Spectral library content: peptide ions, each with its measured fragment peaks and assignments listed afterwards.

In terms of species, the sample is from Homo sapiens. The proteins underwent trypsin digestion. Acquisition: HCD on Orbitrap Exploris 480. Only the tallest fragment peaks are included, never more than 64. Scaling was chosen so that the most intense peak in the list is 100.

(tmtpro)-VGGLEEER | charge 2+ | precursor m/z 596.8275
(1064.514,4) | (1061.512,6) | (1037.525,61) | (1036.522,47) | (1035.516,40) |
(1034.520,27) | (1032.509,70) | (1031.505,31) | (1020.500,13) | (1018.494,6) |
(1017.493,6) | (1015.486,10) | (1014.485,9) | (963.478,7) | (945.459,3) |
(889.491,14) (b6) | (888.435,4) | (846.423,4) | (789.370,19) (y7) | (772.345,4) (y7-NH3) |
(760.450,15) (b5) | (741.348,9) | (732.349,4) (y6) | (676.358,10) | (631.408,14) (b4) |
(603.412,6) (a4) | (518.324,10) (b3) | (491.277,4) | (451.319,12) | (449.266,4) |
(433.204,12) (y3) | (431.256,4) | (423.716,14) | (416.176,4) (y3-NH3) | (404.282,15) (b1) |
(401.246,6) | (395.205,7) | (388.286,3) | (376.286,7) (a1) | (323.224,9) |
(321.208,6) | (305.214,11) (whole tag) | (304.161,39) (y2) | (288.202,4) | (287.134,3) (y2-NH3) |
(279.162,100) | (278.158,13) | (269.124,4) | (241.082,3) | (233.179,6) |
(232.176,5) | (230.169,15) | (227.102,5) | (199.107,6) | (175.119,55) (y1) |
(171.076,10) | (158.092,11) (y1-NH3) | (136.075,6) | (120.080,14) | (116.070,9) |
(115.282,4) | (114.724,4) | (112.087,7) (immonium R-NH3) | (110.071,8)
Probability: 0.99

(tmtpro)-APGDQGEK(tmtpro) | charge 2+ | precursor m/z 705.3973
(1255.668,36) | (1253.664,24) | (1252.662,15) | (1249.650,21) | (1248.650,13) |
(1237.648,4) | (1235.643,2) | (1231.630,2) | (1180.623,6) | (1105.578,7) |
(1034.541,100) (y7) | (1034.473,2) | (1017.526,2) | (1016.535,3) (y7-H2O) | (977.484,3) |
(959.473,8) (b7) | (937.490,7) (y6) | (931.483,2) (a7) | (880.481,2) | (880.414,11) |
(879.422,9) | (878.419,9) | (877.418,5) | (874.406,8) | (873.404,5) |
(862.401,2) | (830.431,3) (b6) | (805.381,6) | (802.367,2) | (773.409,6) (b5) |
(765.441,22) (y4) | (748.414,10) (y4-NH3) | (747.432,4) (y4-H2O) | (730.336,5) | (696.390,2) (precursor-H2O++) |
(645.351,24) (b4) | (637.382,16) (y3) | (602.238,2) | (594.298,2) | (584.230,6) (int. PGDQGE) |
(580.361,6) (y2) | (530.325,2) (b3) | (517.775,10) (y7++) | (480.255,2) | (451.319,19) (y1) |
(451.229,2) | (398.166,3) (int. PGDQ) | (388.287,6) | (376.251,81) (b1) | (375.247,2) |
(348.256,29) (a1) | (323.224,2) | (305.214,22) (whole tag) | (304.229,2) | (270.108,5) (int. PGD) |
(248.193,2) | (233.180,6) | (232.176,2) | (230.170,17) | (179.169,2) |
(175.119,2) | (173.149,2) | (139.520,2) | (114.950,5)
Probability: 0.99

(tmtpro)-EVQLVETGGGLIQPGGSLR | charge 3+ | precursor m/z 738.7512
(1327.697,16) | (1288.702,6) | (1217.668,4) (b9) | (1198.653,19) | (1111.620,19) (y12) |
(1054.597,15) (y11) | (1016.594,17) | (997.579,8) (y10) | (926.540,27) | (887.550,32) |
(813.456,49) | (774.466,100) (b4) | (746.471,7) (a4) | (721.435,5) | (714.388,40) (y7) |
(697.363,8) (y7-NH3) | (661.383,94) (b3) | (633.388,5) (a3) | (609.337,7) | (586.329,75) (y6) |
(571.822,4) | (569.303,11) (y6-NH3) | (564.403,6) | (550.350,5) | (543.313,5) |
(533.324,26) (b2) | (508.800,10) | (489.277,6) (y5) | (451.319,27) | (444.278,24) |
(440.283,8) (int. VQLV) | (434.256,23) (b1) | (420.277,5) | (418.298,6) | (404.282,4) |
(388.287,6) | (387.737,36) | (384.150,5) | (376.250,4) | (348.693,4) (y7-H2O++) |
(331.195,14) | (323.224,39) | (313.114,5) | (305.214,19) (whole tag) | (277.223,5) |
(273.119,5) (int. TGGG) | (243.133,11) | (242.150,5) (int. QL) | (233.180,7) | (230.169,15) |
(228.133,5) (int. VQ) | (215.139,5) | (202.082,6) (int. GGS) | (199.180,4) | (197.128,4) |
(185.165,5) | (181.097,5) | (175.118,24) (y1) | (159.091,12) | (155.081,5) (int. PG) |
(143.118,4) | (136.076,16) | (120.081,34) | (110.071,13)
Probability: 0.99

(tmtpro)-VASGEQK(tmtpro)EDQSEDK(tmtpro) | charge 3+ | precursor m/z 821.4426
(2180.653,8) | (2154.070,17) | (2152.068,18) | (2150.050,8) | (2146.061,11) |
(2142.038,10) | (2136.033,8) | (1855.876,11) | (1854.869,8) | (1552.837,12) (b9) |
(1397.724,16) | (1396.718,11) | (1394.714,13) | (1392.711,12) | (1169.095,9) |
(1153.999,9) | (1151.092,63) | (1144.588,18) | (1142.577,18) | (1134.582,9) |
(1117.085,33) | (1115.571,12) | (1108.067,9) | (1079.552,25) | (1030.019,22) (y13++) |
(1025.502,33) (y6) | (1006.505,40) (b13++) | (994.506,35) (y12++) | (993.995,9) | (950.986,10) (y11++) |
(910.479,54) (y5) | (893.450,23) (y5-NH3) | (892.466,8) (y5-H2O) | (876.465,20) (b6) | (857.956,18) (y9++) |
(848.475,9) (a6) | (840.953,21) (b10++) | (815.438,43) (precursor-H2O+++) | (804.439,12) | (803.409,36) |
(793.925,13) (y8++) | (782.421,38) (y4) | (776.926,72) (b9++) | (771.421,22) | (748.412,34) (b5) |
(736.386,52) | (719.411,24) (b8++) | (710.374,11) | (705.413,9) | (695.386,19) (y3) |
(654.889,17) (b7++) | (566.344,27) (y2) | (562.348,32) (b3) | (475.320,34) (b2) | (451.319,77) (y1) |
(404.282,100) (b1) | (388.287,32) | (376.287,32) (a1) | (305.214,55) (whole tag) | (232.176,23) |
(230.170,93) | (175.118,9) | (171.076,13) | (138.055,17)
Probability: 0.99